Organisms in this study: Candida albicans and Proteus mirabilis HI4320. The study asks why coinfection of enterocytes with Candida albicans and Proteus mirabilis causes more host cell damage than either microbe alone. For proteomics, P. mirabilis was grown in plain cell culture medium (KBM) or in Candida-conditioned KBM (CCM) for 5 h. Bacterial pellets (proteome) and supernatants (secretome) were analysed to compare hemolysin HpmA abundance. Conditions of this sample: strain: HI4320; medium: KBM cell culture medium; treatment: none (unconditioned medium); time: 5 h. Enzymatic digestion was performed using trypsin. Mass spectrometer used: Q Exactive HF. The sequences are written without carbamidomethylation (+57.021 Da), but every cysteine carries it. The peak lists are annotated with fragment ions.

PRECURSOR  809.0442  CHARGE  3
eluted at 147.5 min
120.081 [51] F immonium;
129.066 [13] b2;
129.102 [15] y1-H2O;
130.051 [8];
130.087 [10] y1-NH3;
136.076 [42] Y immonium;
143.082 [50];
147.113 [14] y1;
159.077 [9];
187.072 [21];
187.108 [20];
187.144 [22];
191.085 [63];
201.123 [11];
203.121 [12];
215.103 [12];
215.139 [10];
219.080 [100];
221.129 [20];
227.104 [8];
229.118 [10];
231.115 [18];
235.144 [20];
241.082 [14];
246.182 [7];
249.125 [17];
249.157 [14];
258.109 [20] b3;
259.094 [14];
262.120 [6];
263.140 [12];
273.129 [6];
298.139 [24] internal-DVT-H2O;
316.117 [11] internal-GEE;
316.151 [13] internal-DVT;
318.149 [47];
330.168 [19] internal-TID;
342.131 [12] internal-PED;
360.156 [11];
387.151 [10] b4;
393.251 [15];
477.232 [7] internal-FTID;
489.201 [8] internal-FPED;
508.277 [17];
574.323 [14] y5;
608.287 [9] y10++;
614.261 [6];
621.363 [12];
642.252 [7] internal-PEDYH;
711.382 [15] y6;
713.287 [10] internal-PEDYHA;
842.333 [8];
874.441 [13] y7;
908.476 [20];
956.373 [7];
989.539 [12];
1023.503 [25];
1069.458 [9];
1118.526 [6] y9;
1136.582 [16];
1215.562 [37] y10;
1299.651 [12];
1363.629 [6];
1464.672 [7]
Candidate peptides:
  AGEEFTIDVTFPEDYHAENLK (confidence 0.90)
Chemical formula: C109H157N25O38; Theoretical neutral mass: 2424.1121 Da; Explained intensity: 34%; Cleavages seen: 9 of 20; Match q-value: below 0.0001; Organism: Proteus mirabilis; Precursor neutral mass: 2424.111 Da; Order taken from the database: A1-G2, F5-F11, E13-D14, A17-L20